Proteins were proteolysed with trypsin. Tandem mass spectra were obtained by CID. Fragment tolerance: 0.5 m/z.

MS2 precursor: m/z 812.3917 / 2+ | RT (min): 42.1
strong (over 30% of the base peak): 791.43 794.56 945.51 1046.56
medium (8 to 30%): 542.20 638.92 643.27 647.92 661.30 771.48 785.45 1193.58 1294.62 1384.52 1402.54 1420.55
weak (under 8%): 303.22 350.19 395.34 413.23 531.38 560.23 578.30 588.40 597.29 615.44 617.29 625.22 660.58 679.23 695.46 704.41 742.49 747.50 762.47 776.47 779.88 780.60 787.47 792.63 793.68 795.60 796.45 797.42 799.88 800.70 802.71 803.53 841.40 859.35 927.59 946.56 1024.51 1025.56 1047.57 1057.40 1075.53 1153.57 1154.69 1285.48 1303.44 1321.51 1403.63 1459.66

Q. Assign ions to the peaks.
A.
303.22	y(3) +VGK
531.38	y(5) +DL
747.50	y(7) +SE
945.51	y(9) +PT
1046.56	y(10) +T
1193.58	y(11) +M[Oxidation]
597.29	y(11)++
1294.62	y(12) +T
647.92	y(12)++
704.41	y(13)++ +I
578.30	b(5)
679.23	b(6) +T
776.47	b(7) +P
1321.51	b(12)
1420.55	b(13) +V
643.27	y(6)-NH3
927.59	y(9)-H2O
638.92	y(12)-H2O++
413.23	b(4)-H2O
560.23	b(5)-H2O
661.30	b(6)-H2O
859.35	b(8)-H2O
1075.53	b(10)-H2O
1402.54	b(13)-H2O
1459.66	b(14)-H2O
1047.57	y(10) isotope
1403.63	b(13)-H2O isotope

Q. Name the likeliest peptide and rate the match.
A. ESITM[Oxidation]TPTSEDLVGK (secure)

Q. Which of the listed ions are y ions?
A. y3, y5, y7, y9, y10, y11, y12 and y13.